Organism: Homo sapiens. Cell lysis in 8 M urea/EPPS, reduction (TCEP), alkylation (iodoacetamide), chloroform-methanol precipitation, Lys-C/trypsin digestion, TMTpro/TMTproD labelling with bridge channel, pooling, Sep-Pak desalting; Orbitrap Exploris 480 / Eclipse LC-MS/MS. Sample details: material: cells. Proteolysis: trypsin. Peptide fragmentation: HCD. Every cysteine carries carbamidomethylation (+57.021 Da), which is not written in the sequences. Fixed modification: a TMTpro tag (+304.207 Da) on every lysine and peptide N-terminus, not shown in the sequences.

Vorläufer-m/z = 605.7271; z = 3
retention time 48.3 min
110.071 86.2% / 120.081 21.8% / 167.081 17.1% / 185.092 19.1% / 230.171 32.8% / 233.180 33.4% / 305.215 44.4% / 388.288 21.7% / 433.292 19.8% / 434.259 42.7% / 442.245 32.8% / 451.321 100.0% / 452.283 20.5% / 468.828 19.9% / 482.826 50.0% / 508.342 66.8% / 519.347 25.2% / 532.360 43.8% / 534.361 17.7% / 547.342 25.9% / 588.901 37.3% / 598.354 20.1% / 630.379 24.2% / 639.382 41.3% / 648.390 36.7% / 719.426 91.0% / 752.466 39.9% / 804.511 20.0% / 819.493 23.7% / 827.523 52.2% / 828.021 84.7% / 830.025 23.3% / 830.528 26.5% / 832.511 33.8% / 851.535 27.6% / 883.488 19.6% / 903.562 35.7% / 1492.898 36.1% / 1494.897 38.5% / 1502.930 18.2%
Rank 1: GKAVVLMGK (99%)
PTMs: only the fixed ones; Chemical formula: C64[13C]21H150N14[15N]6O19S; Mass error: -2.1 ppm; Intensity explained: 32%; Bonds covered: 6 of 8; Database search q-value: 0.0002; Source protein: Large ribosomal subunit protein uL10 (RPLP0, P05388); Location: 49-57; Species: Homo sapiens; Measured neutral mass: 1814.159 Da; Residues whose order the peaks leave open: G1-A3
Matched peaks:
| m/z | ion |
|---|---|
| 305.215 | tag ion |
| 433.292 | b3 2+ |
| 451.321 | y1 |
| 482.826 | b4 2+ |
| 508.342 | y2 |
| 532.360 | b5 2+ |
| 588.901 | b6 2+ |
| 639.382 | y3 |
| 752.466 | y4 |
| 851.535 | y5 |